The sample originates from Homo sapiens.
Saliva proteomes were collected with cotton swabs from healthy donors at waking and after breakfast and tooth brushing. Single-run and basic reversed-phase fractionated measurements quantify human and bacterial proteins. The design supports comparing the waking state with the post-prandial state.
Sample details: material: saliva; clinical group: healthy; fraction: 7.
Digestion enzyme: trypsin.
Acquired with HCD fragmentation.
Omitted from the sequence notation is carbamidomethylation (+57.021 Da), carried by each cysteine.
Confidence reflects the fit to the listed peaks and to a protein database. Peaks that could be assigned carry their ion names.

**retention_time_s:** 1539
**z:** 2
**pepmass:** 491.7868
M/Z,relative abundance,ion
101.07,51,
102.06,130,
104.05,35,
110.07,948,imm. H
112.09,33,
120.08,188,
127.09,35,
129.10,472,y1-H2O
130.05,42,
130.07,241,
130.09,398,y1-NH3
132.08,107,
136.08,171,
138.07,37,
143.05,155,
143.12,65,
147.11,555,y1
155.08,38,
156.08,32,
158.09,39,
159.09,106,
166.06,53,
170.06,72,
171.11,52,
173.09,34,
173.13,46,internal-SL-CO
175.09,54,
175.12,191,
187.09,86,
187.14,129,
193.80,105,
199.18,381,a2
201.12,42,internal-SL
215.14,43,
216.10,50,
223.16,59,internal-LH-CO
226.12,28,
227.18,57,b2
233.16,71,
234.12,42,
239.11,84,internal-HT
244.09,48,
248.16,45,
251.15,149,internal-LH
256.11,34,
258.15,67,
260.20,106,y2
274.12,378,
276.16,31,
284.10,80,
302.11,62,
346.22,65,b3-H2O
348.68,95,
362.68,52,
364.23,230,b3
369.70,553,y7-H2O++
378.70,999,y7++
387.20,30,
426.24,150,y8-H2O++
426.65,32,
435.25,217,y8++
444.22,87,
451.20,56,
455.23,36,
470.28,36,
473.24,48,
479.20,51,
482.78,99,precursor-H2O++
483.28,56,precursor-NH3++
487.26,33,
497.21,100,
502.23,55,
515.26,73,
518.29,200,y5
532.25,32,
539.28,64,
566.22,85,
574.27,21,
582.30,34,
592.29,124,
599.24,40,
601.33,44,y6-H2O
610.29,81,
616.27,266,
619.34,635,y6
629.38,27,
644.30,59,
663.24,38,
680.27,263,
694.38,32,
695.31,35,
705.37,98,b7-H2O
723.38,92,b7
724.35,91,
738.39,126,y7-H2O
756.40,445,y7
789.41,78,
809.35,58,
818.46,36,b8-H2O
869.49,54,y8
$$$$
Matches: {"LLHTGNSLK": "fairly high, 95%"}
Modifications: none; Chemical formula: C43H75N13O13; Theoretical neutral mass: 981.5607 Da; Share of listed intensity explained: 57%; Bonds covered: 6 of 8; Neutral mass: 981.559 Da